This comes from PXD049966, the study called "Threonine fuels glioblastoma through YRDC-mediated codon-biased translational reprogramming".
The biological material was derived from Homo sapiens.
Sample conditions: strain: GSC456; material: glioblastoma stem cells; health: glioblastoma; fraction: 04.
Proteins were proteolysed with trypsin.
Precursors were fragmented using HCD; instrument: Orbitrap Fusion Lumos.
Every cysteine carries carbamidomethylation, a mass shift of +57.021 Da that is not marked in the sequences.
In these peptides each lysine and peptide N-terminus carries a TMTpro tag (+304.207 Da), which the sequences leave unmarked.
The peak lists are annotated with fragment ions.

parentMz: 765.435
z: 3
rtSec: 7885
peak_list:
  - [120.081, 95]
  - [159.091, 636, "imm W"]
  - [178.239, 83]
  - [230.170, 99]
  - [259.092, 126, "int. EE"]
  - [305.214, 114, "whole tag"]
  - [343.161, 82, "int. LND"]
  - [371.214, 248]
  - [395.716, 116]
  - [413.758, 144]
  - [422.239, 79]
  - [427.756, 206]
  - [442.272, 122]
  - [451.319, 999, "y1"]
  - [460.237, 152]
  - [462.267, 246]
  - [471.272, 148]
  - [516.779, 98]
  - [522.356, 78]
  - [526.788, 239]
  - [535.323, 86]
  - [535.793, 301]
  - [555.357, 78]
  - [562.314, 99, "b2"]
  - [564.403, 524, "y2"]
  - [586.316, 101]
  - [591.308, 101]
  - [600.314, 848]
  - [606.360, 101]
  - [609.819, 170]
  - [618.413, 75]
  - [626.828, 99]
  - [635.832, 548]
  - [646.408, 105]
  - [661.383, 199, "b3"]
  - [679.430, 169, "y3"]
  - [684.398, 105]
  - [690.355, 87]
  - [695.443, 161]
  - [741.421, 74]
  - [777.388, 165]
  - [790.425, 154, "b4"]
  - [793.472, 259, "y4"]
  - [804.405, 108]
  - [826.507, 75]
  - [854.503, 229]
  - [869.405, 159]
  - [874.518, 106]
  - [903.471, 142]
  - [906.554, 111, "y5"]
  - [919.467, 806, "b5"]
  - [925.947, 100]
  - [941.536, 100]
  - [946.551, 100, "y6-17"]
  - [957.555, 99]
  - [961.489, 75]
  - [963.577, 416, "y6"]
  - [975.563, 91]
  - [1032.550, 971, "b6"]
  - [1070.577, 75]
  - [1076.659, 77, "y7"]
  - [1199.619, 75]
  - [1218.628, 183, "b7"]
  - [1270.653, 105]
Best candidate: QEVEELWIGLNDLK
Estimated probability: 99%
Other candidates: n/a
Modifications: only the fixed ones
Molecular formula: C92[13C]14H170N20[15N]4O31
Theoretical neutral mass: 2293.2815 Da
Explained intensity: 47%
Cleavages seen: 12 of 13
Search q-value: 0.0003
Protein: C-type mannose receptor 2 (MRC2, Q9UBG0)
Observed mass: 2293.283 Da
Stretches of unproven order: Q1-E2